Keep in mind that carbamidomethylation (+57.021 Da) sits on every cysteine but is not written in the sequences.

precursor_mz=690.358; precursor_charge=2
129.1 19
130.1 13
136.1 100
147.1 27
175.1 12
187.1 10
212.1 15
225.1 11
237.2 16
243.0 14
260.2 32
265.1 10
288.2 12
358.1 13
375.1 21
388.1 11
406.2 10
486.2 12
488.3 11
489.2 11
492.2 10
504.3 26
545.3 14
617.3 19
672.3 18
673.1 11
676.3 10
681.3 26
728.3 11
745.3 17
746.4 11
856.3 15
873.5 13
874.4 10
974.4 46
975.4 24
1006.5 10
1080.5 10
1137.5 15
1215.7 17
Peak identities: 147.1 (y1 +K), 260.2 (y2 +L), 375.1 (y3 +D), 504.3 (y4 +E), 617.3 (y5 +L), 873.5 (y7 +QQ), 974.4 (y8 +T), 1137.5 (y9 +Y), 243.0 (b2 +(fo)-LT), 406.2 (b3 +Y), 129.1 (y1-H2O), 358.1 (y3-NH3), 486.2 (y4-H2O), 728.3 (y6-NH3), 225.1 (b2-H2O), 388.1 (b3-H2O), 745.3 (y6 or b6-H2O), 681.3 (precursor-H2O^2), 136.1 (imm(Y)), 975.4 (y8+i)
Best match: (fo)-LTYTQQLEDLK, medium; alternatively LT(fo)YTQQLEDLK, very low
The fragments leave the site open.
Source protein: Myosin-7 (MYH7, P12883)
Position in protein: 1306-1316
Species: Homo sapiens
Precursor neutral mass: 1378.701 Da

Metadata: The biological source of the sample is Homo sapiens. Cryosections lysed in SDS buffer with sonication, reduced (TCEP), alkylated (IAA), S-Trap trypsin digestion; nano-LC C18 120 min gradient, DIA acquisition on Orbitrap with iRT standards; MaxQuant library-based LFQ. Conditions of this sample: material: skeletal muscle biopsy; clinical group: healthy (no neuromuscular disorder); extract: whole tissue protein lysate, tryptic digest. Digestion of the proteins employed trypsin. The instrument in this experiment was Orbitrap Fusion Lumos; ions were fragmented by HCD. Fragment m/z values are accurate only to about 0.5.